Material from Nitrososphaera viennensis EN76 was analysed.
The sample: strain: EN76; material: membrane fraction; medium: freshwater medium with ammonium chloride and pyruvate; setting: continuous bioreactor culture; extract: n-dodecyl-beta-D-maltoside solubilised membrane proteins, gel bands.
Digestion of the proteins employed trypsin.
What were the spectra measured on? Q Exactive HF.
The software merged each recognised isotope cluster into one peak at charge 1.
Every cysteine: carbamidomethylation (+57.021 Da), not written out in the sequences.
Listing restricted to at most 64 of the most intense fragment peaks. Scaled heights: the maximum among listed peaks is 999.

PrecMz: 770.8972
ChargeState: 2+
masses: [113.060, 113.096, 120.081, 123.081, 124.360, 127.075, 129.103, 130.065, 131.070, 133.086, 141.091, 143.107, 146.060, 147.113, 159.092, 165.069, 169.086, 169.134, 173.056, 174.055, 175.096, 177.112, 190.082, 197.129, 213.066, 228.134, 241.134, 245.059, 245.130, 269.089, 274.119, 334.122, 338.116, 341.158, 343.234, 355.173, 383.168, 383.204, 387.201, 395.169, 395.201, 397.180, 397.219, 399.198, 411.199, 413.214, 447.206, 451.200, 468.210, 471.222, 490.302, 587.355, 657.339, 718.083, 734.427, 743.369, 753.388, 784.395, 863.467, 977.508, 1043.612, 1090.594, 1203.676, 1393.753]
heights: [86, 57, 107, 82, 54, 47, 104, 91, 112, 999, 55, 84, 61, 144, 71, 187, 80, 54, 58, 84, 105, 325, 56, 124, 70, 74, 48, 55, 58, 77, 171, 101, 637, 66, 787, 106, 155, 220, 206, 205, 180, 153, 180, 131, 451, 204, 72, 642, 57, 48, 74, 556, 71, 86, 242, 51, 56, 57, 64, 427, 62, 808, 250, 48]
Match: M[Oxidation]W[Trp->Kynurenin]ILNEFPFPVK 0.90
Calculated monoisotopic mass: 1539.7796 Da
Error: +0.2 ppm
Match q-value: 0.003
Species: Nitrososphaera viennensis
Measured neutral mass: 1539.780 Da
Order not shown by the fragments: P10-V11
Fragment matches:
120.081: imm(F)
129.103: y1-H2O
147.113: y1
159.092: imm(W)
169.134: internal-PV-CO
197.129: internal-PV
228.134: internal-LN
245.130: internal-FP
274.119: b2-CH4SO
338.116: b2
343.234: y3
387.201: b3-CH4SO
451.200: b3
490.302: y4
587.355: y5
734.427: y6
743.369: b6-CH4SO
863.467: y7
977.508: y8
1090.594: y9
1203.676: y10
1393.753: y11